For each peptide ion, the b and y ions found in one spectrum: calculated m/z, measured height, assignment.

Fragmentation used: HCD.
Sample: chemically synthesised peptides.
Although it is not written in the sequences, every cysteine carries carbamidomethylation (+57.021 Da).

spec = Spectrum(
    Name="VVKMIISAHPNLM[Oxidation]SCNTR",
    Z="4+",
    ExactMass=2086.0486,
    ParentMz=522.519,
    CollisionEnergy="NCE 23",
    peakList=[(175.119,0.03,"y1"),(199.144,0.08,"b2"),(275.624,0.04,"y4^2"),(276.167,0.03,"y2"),(319.140,0.10,"y5^2"),(342.727,0.02,"b6^2"),(390.210,0.35,"y3"),(392.657,0.10,"y6^2"),(435.257,0.07,"b12^3"),(458.280,0.03,"b4"),(484.268,0.22,"b13^3"),(513.279,0.17,"b14^3"),(550.240,0.21,"y4"),(554.747,0.04,"y9^2"),(571.364,0.10,"b5"),(595.839,0.40,"b11^2"),(630.311,0.12,"y16^3"),(637.272,0.77,"y5"),(652.381,1.00,"b12^2"),(663.334,0.12,"y17^3"),(702.311,0.32,"y12^2"),(725.899,0.16,"b13^2"),(758.853,0.09,"y13^2"),(769.415,0.03,"b14^2")]
)

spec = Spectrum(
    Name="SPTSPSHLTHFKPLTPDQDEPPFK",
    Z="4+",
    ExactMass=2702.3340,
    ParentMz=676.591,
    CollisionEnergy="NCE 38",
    peakList=[(147.113,0.10,"y1"),(185.092,0.32,"b2"),(244.647,0.01,"y4^2"),(286.140,0.07,"b3"),(294.181,0.14,"y2"),(347.661,0.01,"b7^2"),(373.172,0.03,"b4"),(391.234,0.14,"y3"),(430.711,0.01,"y7^2"),(470.225,0.01,"b5"),(488.287,1.00,"y4"),(536.751,0.15,"y9^2"),(587.275,0.03,"y10^2"),(596.791,0.01,"b11^2"),(617.329,0.16,"y5"),(692.343,0.02,"y12^2"),(694.315,0.01,"b7"),(709.365,0.01,"b13^2"),(716.369,0.01,"y18^3"),(732.356,0.08,"y6"),(745.380,0.01,"y19^3"),(765.907,0.01,"b14^2"),(816.431,0.01,"b15^2"),(860.415,0.09,"y7"),(908.447,0.02,"b9"),(922.471,0.01,"b17^2"),(975.442,0.08,"y8"),(1045.506,0.01,"b10"),(1072.495,0.19,"y9"),(1173.542,0.03,"y10"),(1192.575,0.01,"b11"),(1209.608,0.01,"y21^2"),(1286.626,0.01,"y11"),(1383.679,0.05,"y12")]
)

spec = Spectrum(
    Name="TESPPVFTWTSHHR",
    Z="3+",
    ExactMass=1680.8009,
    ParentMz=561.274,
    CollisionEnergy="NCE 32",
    peakList=[(175.119,0.21,"y1"),(231.098,0.65,"b2"),(312.178,0.12,"y2"),(318.130,0.16,"b3"),(412.202,0.03,"y6^2"),(449.237,0.04,"y3"),(536.260,0.29,"y8^2"),(536.269,0.29,"y4"),(634.320,0.62,"y10^2"),(637.316,0.22,"y5"),(682.847,1.00,"y11^2"),(726.363,0.48,"y12^2"),(823.396,0.28,"y6"),(924.443,0.38,"y7"),(1071.512,0.25,"y8"),(1170.580,0.05,"y9"),(1267.633,0.34,"y10")]
)

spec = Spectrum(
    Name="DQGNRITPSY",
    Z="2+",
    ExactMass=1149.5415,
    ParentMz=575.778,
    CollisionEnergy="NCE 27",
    peakList=[(182.081,0.17,"y1"),(244.093,0.16,"b2"),(269.113,0.13,"y2"),(286.133,0.02,"b5^2"),(301.114,0.02,"b3"),(342.675,0.01,"b6^2"),(366.166,1.00,"y3"),(393.199,0.06,"b7^2"),(441.725,0.06,"b8^2"),(467.214,0.11,"y4"),(485.241,0.06,"b9^2"),(518.265,0.01,"y9^2"),(571.258,0.07,"b5"),(684.342,0.13,"b6"),(736.399,0.01,"y6"),(785.390,0.98,"b7"),(850.442,0.03,"y7"),(882.443,0.01,"b8"),(907.463,0.30,"y8"),(969.475,0.12,"b9")]
)

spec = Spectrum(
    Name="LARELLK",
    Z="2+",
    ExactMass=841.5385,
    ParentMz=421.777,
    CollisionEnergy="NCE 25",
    peakList=[(147.113,0.54,"y1"),(185.128,0.03,"b2"),(260.197,0.11,"y2"),(292.182,0.04,"b5^2"),(341.230,0.02,"b3"),(348.724,0.01,"b6^2"),(365.235,0.04,"y6^2"),(373.281,0.04,"y3"),(470.272,0.09,"b4"),(502.324,0.01,"y4"),(583.356,0.38,"b5"),(658.425,0.03,"y5"),(696.440,1.00,"b6"),(729.462,0.05,"y6")]
)

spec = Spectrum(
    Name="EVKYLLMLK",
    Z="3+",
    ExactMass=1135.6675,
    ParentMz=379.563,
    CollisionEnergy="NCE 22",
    peakList=[(147.113,0.26,"y1"),(196.122,0.06,"y3^2"),(229.118,0.01,"b2"),(252.664,0.15,"y4^2"),(260.197,0.35,"y2"),(309.206,0.01,"y5^2"),(317.184,0.01,"b5^2"),(357.213,0.01,"b3"),(373.726,0.01,"b6^2"),(391.237,1.00,"y3"),(454.786,0.06,"y7^2"),(504.320,0.66,"y8^2"),(504.321,0.66,"y4"),(520.277,0.04,"b4"),(633.361,0.07,"b5"),(746.445,0.01,"b6"),(780.469,0.01,"y6")]
)